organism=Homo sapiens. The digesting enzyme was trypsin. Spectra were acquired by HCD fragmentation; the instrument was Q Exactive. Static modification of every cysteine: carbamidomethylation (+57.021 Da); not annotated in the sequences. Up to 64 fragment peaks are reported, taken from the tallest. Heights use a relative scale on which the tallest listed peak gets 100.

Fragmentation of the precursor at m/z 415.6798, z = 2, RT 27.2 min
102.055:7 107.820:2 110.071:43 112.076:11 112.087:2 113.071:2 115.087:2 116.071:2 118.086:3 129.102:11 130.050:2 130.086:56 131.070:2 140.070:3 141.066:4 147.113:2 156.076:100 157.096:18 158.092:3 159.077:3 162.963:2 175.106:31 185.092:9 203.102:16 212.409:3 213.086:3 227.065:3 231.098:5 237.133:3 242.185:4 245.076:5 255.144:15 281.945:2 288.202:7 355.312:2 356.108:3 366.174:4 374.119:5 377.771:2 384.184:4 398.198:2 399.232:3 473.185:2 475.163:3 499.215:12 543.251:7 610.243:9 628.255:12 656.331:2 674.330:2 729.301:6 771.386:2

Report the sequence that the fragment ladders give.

At charge 2+, a precursor m/z of 415.6798 gives a neutral mass of 829.345 Da.

y-ion series, C-terminus onward, starting at 19.018 (water plus a proton):
y1 156.076: +137.058 = H
y2 255.144: +99.068 = V
y3 384.184: +129.040 = E
y4 499.215: +115.031 = D
y5 628.255: +129.040 = E
y6 729.301: +101.046 = T
Interval from the last y ion to the full peptide (MH+): 101.05 = T

Result: TTEDEVH, 829.345 Da (calculated).

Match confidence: 99%
Matched peaks: y1+ at 156.08 | imm. H at 110.07 | a2+ at 175.11 | b2+ at 203.10 | y2+ at 255.14 | y4+ at 499.22 | y5+ at 628.26 | b2-H2O+ at 185.09 | y5-H2O+ at 610.24 | imm. E at 102.06 | y6+ at 729.30 | int. EDE at 374.12 | int. TE at 231.10 | int. ED at 245.08 | y3-H2O+ at 366.17 | y3+ at 384.18 | int. ED-H2O at 227.07 | int. TE-H2O at 213.09 | y2-H2O+ at 237.13 | int. EDE-H2O at 356.11 | int. TEDE at 475.16 | int. EDEV at 473.19